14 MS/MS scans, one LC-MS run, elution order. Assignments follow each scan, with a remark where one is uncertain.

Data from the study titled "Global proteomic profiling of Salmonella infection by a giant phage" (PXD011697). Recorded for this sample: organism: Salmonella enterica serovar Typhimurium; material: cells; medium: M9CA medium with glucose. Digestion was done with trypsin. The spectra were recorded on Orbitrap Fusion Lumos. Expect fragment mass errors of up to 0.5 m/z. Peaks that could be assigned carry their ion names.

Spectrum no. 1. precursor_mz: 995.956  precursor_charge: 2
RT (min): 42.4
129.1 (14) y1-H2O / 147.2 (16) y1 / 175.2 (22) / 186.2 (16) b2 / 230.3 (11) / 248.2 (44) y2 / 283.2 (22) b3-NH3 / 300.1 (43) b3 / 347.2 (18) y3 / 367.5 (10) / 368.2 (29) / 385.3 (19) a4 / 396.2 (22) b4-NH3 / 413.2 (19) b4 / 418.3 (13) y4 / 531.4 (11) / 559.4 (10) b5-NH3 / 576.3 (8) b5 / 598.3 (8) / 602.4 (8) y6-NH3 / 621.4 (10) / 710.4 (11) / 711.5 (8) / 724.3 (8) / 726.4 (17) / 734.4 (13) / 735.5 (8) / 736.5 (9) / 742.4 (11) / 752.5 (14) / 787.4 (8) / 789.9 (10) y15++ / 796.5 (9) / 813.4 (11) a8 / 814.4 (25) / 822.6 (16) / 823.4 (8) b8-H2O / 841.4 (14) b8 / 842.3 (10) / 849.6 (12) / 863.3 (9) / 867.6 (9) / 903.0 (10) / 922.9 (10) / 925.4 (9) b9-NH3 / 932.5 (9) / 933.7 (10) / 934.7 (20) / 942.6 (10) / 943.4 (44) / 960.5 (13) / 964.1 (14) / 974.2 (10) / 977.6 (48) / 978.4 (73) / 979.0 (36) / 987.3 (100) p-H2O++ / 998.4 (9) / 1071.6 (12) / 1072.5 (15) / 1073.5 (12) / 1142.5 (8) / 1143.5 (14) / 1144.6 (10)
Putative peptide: QGNIYAGDTQNSTSNAVTK with a sodium ion in place of a proton (+21.982 Da) (unlocalised) (probable, 90%)
Neutral mass: 1989.897 Da

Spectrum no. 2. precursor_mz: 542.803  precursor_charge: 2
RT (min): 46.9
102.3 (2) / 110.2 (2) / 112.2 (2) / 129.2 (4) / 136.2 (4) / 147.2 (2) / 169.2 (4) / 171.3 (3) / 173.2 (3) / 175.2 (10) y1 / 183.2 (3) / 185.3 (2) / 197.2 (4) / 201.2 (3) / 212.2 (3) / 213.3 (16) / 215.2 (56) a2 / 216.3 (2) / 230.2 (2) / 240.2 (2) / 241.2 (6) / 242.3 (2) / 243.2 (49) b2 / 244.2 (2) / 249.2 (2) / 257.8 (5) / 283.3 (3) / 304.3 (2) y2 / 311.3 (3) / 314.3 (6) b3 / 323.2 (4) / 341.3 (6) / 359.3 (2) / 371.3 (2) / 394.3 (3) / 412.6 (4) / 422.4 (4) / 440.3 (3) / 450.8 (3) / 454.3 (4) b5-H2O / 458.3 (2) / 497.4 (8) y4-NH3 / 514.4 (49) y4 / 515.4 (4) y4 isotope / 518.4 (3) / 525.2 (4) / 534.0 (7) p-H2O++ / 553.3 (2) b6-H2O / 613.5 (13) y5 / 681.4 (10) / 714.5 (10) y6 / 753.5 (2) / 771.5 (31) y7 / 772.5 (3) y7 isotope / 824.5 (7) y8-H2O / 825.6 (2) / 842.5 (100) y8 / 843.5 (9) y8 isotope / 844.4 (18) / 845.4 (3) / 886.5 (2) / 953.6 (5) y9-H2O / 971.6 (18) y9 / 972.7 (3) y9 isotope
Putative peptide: IEAGTVPLQ[+0.9840]R (secure, 99%)
Modifications: deamidation on Q9
Explained intensity: 71%
Cleavages seen: 8 of 9
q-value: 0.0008
Neutral mass: 1083.591 Da

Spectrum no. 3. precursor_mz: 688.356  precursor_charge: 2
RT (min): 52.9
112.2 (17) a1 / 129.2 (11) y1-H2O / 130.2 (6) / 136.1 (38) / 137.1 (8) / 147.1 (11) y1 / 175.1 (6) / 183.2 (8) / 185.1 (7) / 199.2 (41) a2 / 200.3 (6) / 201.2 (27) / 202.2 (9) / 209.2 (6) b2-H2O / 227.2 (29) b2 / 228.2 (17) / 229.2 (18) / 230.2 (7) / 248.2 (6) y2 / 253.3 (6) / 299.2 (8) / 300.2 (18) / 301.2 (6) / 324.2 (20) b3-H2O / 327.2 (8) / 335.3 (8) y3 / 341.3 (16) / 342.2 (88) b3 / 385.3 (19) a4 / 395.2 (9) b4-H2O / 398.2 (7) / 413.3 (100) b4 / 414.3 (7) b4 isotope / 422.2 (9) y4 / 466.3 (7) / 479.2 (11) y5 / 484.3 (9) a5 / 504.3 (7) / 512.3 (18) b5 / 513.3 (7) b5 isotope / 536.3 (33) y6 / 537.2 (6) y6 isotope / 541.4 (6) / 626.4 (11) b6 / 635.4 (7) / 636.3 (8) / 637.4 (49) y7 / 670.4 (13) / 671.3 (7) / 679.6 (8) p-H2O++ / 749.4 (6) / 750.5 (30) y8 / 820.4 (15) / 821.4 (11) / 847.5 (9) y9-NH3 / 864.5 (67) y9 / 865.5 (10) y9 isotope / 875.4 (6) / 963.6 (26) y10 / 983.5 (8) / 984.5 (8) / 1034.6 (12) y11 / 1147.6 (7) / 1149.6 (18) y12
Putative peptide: [+26.0157]-LSDAVNLTGGSSTK (probable, 85%)
Modifications: an acetaldehyde adduct on the N-terminus
Explained intensity: 67%
Cleavages seen: 12 of 13
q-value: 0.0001
Neutral mass: 1374.697 Da

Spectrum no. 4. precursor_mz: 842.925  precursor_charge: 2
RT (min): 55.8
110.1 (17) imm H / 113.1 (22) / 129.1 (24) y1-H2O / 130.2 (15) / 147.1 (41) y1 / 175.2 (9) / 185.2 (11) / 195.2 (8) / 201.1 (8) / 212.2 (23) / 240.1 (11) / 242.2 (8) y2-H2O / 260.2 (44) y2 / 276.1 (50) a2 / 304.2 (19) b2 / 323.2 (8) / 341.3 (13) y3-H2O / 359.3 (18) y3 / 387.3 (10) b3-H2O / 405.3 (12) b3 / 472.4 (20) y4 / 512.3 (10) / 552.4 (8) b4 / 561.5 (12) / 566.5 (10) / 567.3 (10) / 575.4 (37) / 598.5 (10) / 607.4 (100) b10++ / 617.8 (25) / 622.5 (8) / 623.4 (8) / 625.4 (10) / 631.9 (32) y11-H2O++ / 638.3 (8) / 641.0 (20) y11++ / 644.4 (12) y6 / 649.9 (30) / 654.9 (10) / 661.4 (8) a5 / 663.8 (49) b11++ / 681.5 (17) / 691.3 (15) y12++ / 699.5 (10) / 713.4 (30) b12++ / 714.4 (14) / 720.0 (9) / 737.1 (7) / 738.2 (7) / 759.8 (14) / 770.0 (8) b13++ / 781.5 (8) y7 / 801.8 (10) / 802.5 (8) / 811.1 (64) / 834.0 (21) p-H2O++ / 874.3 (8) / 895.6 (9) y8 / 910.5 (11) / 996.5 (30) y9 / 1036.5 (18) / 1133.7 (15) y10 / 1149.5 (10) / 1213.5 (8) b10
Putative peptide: [+57.0215]-M[+15.9949]VTFHTNHGDIVIK (uncertain, 60%)
Neutral mass: 1683.835 Da

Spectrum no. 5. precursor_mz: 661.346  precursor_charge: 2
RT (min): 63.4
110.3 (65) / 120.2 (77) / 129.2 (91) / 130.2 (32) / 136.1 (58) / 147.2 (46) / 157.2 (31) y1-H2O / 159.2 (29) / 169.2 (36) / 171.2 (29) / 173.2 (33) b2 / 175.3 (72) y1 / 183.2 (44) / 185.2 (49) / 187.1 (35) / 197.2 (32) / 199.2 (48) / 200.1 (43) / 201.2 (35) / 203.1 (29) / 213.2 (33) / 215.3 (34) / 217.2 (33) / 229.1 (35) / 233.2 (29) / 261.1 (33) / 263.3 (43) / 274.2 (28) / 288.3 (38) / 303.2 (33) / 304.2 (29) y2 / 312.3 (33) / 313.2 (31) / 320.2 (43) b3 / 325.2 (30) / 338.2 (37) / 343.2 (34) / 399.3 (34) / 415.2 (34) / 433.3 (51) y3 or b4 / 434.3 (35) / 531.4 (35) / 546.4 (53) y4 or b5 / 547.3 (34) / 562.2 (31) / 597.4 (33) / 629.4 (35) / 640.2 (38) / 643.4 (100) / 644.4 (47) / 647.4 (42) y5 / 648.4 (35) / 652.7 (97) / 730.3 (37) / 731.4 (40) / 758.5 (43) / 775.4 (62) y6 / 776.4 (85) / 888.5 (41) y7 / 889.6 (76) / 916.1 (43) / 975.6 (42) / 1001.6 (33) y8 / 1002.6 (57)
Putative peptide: TAM[+15.9949]LLQTLEER as its M+1 isotope (secure, 99%)
Modifications: oxidation on M3
Explained intensity: 18%
Cleavages seen: 7 of 10
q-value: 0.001
Neutral mass: 1320.677 Da (M+1 peak)

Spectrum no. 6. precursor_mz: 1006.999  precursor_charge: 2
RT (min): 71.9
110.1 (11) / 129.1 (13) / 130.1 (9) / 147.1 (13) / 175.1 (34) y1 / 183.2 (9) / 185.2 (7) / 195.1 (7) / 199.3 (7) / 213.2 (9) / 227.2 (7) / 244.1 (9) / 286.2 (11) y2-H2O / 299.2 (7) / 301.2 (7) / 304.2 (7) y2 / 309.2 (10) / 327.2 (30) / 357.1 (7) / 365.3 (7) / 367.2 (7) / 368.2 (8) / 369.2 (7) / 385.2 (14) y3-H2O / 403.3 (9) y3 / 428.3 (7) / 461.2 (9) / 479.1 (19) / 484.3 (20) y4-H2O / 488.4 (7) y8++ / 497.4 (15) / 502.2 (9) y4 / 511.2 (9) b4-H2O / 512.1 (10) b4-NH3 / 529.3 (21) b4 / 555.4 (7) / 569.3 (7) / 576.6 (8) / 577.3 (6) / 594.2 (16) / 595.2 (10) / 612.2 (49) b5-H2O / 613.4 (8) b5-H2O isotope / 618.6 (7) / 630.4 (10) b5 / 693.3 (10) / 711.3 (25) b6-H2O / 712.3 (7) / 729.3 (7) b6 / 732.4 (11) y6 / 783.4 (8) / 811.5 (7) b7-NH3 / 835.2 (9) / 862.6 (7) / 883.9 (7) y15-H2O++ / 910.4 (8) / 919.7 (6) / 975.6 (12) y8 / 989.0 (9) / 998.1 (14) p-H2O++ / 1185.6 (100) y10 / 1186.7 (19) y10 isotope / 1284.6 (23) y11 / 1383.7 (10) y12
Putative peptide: [+42.0106]-EGNWTVVPINETEVVER (uncertain, 60%)
Neutral mass: 2011.983 Da

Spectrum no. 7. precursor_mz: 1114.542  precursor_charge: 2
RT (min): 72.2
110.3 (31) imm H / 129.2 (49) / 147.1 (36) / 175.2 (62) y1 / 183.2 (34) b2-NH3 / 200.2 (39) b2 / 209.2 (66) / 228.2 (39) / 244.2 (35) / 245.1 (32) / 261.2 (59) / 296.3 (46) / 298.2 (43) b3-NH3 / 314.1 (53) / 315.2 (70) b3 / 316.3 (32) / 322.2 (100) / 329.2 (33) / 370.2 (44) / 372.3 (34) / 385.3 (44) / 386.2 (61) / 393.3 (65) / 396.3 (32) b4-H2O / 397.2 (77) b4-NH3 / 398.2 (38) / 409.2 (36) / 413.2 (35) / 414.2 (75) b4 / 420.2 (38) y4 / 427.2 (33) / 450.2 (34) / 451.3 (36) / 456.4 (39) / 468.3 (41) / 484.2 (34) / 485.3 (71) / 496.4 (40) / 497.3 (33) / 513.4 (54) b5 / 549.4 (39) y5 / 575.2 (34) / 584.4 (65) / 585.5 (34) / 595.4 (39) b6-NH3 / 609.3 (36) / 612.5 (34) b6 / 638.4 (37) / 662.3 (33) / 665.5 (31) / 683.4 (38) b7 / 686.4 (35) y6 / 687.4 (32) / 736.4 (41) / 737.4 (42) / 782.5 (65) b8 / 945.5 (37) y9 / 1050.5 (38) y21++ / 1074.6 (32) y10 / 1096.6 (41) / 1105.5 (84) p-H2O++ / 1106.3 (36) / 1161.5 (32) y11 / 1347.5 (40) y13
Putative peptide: QADVVVAVVGESQ[+0.9840]GMAHEASSR (uncertain, 55%); alternatively QADVVVAVVGESQGMAHEASSR as its M+1 isotope (outside chance, 35%)
Neutral mass: 2227.069 Da

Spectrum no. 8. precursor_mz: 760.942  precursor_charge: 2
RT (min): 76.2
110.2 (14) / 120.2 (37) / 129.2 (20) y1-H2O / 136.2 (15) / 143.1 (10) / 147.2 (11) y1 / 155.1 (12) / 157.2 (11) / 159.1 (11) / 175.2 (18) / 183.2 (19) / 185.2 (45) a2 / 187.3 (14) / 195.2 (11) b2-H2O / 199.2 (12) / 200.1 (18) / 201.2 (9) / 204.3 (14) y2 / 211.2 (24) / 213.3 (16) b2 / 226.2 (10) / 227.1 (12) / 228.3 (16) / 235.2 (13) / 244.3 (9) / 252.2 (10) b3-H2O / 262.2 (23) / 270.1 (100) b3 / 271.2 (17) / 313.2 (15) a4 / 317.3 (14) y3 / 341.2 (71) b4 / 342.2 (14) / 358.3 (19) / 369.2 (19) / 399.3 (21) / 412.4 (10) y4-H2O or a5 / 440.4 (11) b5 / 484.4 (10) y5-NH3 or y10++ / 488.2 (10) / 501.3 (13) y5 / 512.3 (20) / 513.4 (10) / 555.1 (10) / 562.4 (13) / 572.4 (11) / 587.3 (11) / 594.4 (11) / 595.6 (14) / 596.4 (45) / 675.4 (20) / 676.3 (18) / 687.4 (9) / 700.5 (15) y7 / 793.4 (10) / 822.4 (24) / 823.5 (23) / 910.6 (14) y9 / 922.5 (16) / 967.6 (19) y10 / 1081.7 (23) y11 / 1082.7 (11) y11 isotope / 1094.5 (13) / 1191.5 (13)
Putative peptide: [+42.0106]-AVGAVNGPIAQAILGK (probable, 85%)
Modifications: acetylation on the N-terminus
Explained intensity: 39%
Cleavages seen: 11 of 15
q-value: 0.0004
Neutral mass: 1519.869 Da

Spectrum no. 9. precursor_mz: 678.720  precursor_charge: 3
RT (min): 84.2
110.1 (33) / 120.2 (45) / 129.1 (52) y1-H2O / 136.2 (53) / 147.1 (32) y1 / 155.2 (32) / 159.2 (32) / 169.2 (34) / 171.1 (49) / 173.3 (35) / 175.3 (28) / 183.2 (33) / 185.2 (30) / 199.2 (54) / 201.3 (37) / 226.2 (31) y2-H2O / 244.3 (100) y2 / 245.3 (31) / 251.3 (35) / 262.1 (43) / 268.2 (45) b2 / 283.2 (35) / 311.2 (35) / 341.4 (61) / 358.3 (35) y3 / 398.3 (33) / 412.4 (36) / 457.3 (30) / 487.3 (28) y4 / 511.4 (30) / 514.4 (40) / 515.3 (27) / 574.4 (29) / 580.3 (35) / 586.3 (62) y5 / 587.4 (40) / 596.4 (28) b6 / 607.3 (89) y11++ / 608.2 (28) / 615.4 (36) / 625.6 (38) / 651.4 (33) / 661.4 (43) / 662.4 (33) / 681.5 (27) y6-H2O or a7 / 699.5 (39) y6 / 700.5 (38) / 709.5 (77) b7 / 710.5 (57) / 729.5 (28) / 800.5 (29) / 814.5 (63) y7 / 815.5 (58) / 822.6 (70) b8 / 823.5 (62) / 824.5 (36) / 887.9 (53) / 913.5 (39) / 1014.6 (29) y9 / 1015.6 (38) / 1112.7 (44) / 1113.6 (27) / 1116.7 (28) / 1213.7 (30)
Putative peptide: [+26.0157]-LKDGVGLLPTSLDIVENPK (favoured, 80%)
Neutral mass: 2033.138 Da

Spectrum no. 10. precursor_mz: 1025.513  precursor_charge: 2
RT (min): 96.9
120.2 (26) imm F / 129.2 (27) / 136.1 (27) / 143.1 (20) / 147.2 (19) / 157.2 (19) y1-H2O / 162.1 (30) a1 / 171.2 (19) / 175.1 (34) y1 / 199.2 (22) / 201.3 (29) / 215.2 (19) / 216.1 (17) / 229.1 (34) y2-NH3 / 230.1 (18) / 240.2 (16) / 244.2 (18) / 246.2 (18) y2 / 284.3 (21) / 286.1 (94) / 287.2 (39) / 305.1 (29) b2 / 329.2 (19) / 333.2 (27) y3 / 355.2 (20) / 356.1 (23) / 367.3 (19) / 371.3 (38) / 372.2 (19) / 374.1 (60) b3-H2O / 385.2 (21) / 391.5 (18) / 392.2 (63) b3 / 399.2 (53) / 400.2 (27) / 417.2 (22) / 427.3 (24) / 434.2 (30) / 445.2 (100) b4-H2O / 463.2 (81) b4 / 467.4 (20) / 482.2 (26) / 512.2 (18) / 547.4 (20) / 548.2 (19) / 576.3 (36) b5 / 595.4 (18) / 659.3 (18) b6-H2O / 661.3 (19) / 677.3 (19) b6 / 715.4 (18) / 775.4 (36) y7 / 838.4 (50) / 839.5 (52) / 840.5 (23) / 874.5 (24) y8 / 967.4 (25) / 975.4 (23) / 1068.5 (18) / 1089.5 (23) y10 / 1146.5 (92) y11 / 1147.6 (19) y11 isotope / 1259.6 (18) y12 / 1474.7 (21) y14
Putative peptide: [+42.0106]-FDSAITNLGNTVTNLNSAR (probable, 90%)
Modifications: acetylation on the N-terminus
Explained intensity: 43%
Cleavages seen: 13 of 18
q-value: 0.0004
Neutral mass: 2049.011 Da

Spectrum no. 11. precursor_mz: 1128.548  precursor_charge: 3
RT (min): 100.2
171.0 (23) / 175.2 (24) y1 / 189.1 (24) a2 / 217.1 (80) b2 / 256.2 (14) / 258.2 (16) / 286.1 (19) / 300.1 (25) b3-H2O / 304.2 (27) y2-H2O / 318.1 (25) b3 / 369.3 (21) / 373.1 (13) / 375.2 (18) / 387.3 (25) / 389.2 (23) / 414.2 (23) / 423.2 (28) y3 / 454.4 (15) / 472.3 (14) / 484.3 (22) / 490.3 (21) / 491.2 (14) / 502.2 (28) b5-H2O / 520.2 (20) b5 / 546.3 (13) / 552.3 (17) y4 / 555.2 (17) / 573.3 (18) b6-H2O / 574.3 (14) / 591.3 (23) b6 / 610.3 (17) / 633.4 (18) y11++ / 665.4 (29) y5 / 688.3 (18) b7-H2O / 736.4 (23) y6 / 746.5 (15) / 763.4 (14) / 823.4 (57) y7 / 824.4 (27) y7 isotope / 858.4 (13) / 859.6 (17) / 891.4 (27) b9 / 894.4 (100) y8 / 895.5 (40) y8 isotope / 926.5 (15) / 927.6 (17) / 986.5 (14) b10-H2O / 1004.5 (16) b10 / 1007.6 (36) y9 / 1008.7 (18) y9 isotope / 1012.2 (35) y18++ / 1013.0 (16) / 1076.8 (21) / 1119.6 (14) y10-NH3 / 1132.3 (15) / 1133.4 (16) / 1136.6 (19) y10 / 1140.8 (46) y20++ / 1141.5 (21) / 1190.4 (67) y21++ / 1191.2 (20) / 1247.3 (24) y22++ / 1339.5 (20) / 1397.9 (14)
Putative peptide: TDTSDADGQIVQERPVTFSAEQ[+0.9840]LASALETFR (favoured, 80%); alternatively TDTSDADGQIVQERPVTFSAEQLASALETFR as its M+1 isotope (outside chance, 10%); alternatively TDTSDADGQIVQ[+0.9840]ERPVTFSAEQLASALETFR (outside chance, 5%)
Neutral mass: 3382.622 Da

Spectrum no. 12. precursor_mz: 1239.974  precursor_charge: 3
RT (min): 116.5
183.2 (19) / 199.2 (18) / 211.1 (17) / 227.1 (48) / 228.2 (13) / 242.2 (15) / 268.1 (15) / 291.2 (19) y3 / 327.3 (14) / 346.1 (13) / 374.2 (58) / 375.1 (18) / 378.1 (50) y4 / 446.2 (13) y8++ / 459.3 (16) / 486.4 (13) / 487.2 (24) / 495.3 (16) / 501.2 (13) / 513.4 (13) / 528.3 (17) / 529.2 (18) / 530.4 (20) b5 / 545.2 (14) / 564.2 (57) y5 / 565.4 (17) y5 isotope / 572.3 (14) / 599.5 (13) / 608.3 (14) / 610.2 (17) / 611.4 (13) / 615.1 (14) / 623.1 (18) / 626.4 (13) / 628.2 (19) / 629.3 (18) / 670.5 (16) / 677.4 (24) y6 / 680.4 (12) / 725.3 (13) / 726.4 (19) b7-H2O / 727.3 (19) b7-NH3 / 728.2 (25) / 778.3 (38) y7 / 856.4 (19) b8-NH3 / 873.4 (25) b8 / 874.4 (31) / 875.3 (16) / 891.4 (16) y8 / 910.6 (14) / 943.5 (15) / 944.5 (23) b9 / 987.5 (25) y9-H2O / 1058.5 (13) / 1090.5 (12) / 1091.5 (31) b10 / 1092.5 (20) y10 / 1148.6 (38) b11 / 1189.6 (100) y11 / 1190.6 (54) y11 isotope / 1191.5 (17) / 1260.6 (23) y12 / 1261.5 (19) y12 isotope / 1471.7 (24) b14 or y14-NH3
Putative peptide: KASQN[+0.9840]TIEAFGPLLPEFLGGSADLAPSNLTLWSGSK (uncertain, 55%); alternatively KASQ[+0.9840]NTIEAFGPLLPEFLGGSADLAPSNLTLWSGSK (outside chance, 25%)
Neutral mass: 3716.900 Da

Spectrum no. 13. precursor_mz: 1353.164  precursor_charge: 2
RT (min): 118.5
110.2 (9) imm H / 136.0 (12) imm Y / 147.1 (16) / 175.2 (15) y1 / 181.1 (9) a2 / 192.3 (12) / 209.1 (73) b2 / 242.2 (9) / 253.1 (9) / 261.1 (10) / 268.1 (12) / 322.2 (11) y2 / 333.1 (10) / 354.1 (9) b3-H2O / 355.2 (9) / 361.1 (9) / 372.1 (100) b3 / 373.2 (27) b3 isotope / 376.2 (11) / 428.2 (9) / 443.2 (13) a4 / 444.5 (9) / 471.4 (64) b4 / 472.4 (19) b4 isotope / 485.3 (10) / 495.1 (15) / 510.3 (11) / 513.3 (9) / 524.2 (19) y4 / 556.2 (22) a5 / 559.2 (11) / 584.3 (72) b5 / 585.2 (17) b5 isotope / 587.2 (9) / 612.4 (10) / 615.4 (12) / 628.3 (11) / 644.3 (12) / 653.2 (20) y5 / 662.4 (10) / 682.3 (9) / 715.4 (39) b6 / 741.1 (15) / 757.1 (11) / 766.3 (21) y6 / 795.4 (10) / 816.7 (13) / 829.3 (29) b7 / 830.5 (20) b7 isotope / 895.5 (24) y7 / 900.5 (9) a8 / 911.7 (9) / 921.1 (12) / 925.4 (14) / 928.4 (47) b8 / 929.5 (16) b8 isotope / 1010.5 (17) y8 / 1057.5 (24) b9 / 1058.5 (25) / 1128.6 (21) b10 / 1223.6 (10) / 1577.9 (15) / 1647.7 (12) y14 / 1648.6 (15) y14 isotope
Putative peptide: AHYVLMNVEAPQEVIDELETTFR as its M+1 isotope (uncertain, 40%); alternatively AHYVLMNVEAPQ[+0.9840]EVIDELETTFR (outside chance, 35%)
Neutral mass: 2704.313 Da (M+1 peak)

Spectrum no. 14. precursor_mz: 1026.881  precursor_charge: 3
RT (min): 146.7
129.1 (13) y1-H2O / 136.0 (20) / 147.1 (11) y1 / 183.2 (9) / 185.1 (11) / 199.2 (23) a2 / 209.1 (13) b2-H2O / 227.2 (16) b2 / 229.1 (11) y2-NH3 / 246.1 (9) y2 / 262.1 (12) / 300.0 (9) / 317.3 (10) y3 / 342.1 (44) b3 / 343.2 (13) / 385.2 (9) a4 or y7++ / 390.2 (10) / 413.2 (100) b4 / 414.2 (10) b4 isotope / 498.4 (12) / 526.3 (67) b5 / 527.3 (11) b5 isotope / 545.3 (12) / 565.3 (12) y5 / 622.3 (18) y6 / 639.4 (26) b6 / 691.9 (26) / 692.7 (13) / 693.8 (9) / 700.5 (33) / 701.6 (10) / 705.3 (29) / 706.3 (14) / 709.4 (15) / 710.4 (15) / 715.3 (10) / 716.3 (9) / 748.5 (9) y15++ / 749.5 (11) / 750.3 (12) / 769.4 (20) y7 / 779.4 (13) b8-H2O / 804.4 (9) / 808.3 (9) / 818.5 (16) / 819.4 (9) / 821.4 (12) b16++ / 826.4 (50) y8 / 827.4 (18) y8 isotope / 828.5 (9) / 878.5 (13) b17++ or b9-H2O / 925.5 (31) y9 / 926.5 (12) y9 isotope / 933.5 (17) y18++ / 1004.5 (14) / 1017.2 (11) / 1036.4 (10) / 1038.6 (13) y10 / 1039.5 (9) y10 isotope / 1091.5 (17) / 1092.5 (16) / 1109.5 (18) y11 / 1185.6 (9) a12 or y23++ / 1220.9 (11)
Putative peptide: [+42.0106]-ALDAIIASVTESLKEGDDVALVGFGTFAVK (probable, 90%)
Modifications: acetylation on the N-terminus
Explained intensity: 59%
Cleavages seen: 18 of 29
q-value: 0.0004
Neutral mass: 3077.621 Da